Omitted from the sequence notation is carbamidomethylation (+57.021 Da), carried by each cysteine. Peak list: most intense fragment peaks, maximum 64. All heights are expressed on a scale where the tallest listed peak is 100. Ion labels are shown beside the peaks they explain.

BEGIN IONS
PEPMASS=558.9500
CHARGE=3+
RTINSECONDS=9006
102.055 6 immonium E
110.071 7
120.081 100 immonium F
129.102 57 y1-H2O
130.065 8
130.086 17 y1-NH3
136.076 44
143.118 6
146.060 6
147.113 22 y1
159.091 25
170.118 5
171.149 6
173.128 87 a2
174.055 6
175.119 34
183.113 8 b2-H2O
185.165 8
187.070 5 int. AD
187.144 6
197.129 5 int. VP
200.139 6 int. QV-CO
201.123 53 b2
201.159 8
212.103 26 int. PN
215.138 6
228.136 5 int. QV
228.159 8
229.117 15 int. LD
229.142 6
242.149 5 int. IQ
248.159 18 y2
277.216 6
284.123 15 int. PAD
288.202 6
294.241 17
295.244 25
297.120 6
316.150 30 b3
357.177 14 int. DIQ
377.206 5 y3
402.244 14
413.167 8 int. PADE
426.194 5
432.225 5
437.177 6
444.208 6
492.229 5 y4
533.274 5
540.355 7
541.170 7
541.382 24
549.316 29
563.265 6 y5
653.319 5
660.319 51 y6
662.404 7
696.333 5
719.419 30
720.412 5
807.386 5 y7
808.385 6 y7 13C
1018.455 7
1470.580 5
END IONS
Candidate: SLDIQVPNFPADETK isolated at M+1
Confidence: 85%
Runners-up: n/a
Mods: none
Formula: C74H116N18O26
Backbone bonds with an ion: 9 of 14
Protein match: Glutamine--tRNA ligase (QARS1, P47897)
Location: 587-601
Measured neutral mass: 1673.828 Da (M+1 peak)

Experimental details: Sampled organism(s): Homo sapiens. Conditions of this sample: strain: primary human umbilical vein endothelial cells (HUVEC); material: cells; extract: nuclear protein fraction; treatment: untreated control; method: Q Exactive, data-dependent label-free. Protease used: trypsin. MS/MS fragmentation: HCD.